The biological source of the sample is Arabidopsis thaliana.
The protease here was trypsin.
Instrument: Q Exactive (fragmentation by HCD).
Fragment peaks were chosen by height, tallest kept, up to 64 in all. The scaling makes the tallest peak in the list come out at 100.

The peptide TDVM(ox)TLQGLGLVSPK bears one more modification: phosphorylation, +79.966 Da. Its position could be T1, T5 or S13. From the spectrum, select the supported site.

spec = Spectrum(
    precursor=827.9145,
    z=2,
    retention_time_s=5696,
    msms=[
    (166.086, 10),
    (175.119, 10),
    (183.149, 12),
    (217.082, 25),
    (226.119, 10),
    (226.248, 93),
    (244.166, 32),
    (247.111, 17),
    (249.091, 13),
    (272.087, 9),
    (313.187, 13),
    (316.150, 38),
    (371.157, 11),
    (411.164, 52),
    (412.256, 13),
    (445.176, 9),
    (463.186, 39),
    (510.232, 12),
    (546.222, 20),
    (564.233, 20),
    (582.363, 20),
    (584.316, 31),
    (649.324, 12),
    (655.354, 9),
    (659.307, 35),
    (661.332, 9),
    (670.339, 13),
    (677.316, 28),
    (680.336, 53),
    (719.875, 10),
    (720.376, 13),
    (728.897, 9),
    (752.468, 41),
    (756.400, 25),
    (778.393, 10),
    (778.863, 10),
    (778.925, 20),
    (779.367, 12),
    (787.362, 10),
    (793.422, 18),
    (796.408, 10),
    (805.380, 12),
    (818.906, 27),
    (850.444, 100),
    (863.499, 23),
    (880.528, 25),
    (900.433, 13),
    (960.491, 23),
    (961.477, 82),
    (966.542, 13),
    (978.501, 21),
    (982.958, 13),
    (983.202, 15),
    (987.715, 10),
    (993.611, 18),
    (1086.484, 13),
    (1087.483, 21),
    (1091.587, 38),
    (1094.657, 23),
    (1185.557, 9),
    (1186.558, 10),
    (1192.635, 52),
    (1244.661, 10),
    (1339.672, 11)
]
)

Localized to S13: TDVM(ox)TLQGLGLVS(ph)PK. Supporting ion data: y3 at 411.164, y6 at 680.336 and y8 at 850.444. Fit: S13, not T5. The observation of y3 at 411.164, y6 at 680.336 and y8 at 850.444 is consistent with S13 and inconsistent with T1.

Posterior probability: 99%
Annotated peaks: b2 = 217.082 | y2 = 244.166 | int. VM(ox) = 247.111 | int. M(ox)T = 249.091 | y3-H3PO4 = 313.187 | b3 = 316.150 | y3 = 411.164 | y4-H3PO4 = 412.256 | b4-H2O = 445.176 | b4 = 463.186 | y4 = 510.232 | b5-H2O = 546.222 | b5 = 564.233 | y6-H3PO4 = 582.363 | a6 = 649.324 | b6-H2O = 659.307 | y12-H2O 2+ = 661.332 | y12 2+ = 670.339 | b6 = 677.316 | y6 = 680.336 | y13 2+ = 719.875 | y13 2+ M+1 = 720.376 | y8-H3PO4 = 752.468 | p-H3PO4 2+ = 778.925 | b7-H2O = 787.362 | y7 = 793.422 | b7 = 805.380 | p-H2O 2+ = 818.906 | y8 = 850.444 | y9-H3PO4 = 880.528 | y9-H2O = 960.491 | y9-NH3 = 961.477 | y9 = 978.501 | y10-H3PO4 = 993.611 | y10 = 1091.587 | y11-H3PO4 = 1094.657 | y11 = 1192.635 | b12 = 1244.661 | y12 = 1339.672